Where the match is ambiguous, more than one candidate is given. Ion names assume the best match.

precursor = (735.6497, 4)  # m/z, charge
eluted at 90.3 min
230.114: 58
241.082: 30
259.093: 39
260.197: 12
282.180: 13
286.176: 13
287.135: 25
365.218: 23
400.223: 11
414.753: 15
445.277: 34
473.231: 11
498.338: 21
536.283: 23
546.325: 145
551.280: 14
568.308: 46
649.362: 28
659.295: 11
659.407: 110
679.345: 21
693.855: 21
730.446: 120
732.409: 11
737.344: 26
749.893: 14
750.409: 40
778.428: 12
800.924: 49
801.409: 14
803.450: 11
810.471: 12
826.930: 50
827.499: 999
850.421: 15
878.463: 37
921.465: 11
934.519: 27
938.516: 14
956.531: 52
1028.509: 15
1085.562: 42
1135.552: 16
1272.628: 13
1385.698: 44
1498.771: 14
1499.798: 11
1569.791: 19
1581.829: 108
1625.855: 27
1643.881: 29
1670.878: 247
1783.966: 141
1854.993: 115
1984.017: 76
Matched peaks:
- 230.114: b2
- 241.082: int(EE-H2O)
- 259.093: int(EE)
- 260.197: y2
- 282.180: int(PAI)
- 286.176: int(ITA)
- 287.135: int(TNA)
- 445.277: y4
- 473.231: b4
- 546.325: y5
- 568.308: int(PAITNA)
- 659.407: y6
- 730.446: y7
- 737.344: b6
- 749.893: b13 2+
- 810.471: y8-NH3
- 826.930: b15-H2O 2+
- 827.499: y8
- 850.421: b7
- 921.465: b8
- 938.516: y9-H2O
- 956.531: y9
- 1135.552: b10
- 1272.628: b11
- 1385.698: b12
- 1498.771: b13
- 1581.829: b14-H2O
- 1670.878: b15
- 1783.966: b16
- 1854.993: b17
- 1984.017: b18
ID: TQKDTYIAVDHLITALAEEPAITNALK (0.99)
Monoisotopic mass: 2938.5652 Da
Mass error: +1.5 ppm
Explained intensity: 83%
Backbone bonds with an ion: 19 of 26
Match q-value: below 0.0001
Protein match: Clp R domain-containing protein (SMACR_08097, A0A8S8ZQW4)
Protein positions: 116-142
Residues whose order the peaks leave open: T1-Q2, K3-D4, T5-Y6, V9-D10, T14-A15, N24-A25, L26-K27

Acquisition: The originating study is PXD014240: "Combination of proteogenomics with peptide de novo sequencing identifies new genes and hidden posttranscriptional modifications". Organism: Sordaria macrospora. Recorded for this sample: strain: R19027 (wild type); genotype: wild type; genome: PRJNA391581; material: mycelium; time: 7 days; medium: BMM liquid medium; method: trypsin digestion, pH 8. Proteins were proteolysed with trypsin.